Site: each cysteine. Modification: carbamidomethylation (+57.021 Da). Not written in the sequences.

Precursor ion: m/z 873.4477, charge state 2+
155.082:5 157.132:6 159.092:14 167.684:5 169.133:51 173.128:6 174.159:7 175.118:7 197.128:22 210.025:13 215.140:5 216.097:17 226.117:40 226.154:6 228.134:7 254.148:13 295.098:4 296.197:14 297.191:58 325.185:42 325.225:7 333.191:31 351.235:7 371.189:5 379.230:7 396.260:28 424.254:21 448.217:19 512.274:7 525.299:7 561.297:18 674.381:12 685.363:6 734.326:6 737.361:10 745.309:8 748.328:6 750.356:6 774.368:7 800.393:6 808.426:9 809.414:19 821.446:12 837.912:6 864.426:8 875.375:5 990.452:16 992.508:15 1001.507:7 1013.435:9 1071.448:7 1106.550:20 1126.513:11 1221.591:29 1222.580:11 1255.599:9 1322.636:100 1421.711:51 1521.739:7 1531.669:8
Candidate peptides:
1. AGPVVTDNGNFILDWK | secure, 99%
Formula: C80H120N20O24
Calculated mass: 1744.8784 Da
Error: +1.4 ppm
Intensity explained: 71%
Bonds covered: 13 of 15
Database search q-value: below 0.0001
Peak identities: 333.191 y2 +WK; 448.217 y3 +D; 561.297 y4 +L; 674.381 y5 +I; 821.446 y6 +F; 992.508 y8 +GN; 1106.550 y9 +N; 1221.591 y10 +D; 1322.636 y11 +T; 1421.711 y12 +V; 809.414 y14(2+) +PV; 837.912 y15(2+) +G; 226.117 b3 +AGP; 325.185 b4 +V; 424.254 b5 +V; 525.299 b6 +T; 800.393 y14-H2O(2+); 297.191 a4; 396.260 a5; 864.426 prec-H2O(2+); 155.082 int(GP); 169.133 int(PV-CO); 197.128 int(PV); 254.148 int(GPV); 296.197 int(PVV); 159.092 immonium W

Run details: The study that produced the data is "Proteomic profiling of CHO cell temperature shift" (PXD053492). The sample was prepared from Cricetulus griseus. Recorded for this sample: strain: CHO-K1 (monoclonal antibody producing); material: cells; medium: SFM-II; treatment: temperature shift to 31 °C. Digestion of the proteins employed trypsin. MS/MS on Orbitrap Eclipse, fragmentation by HCD.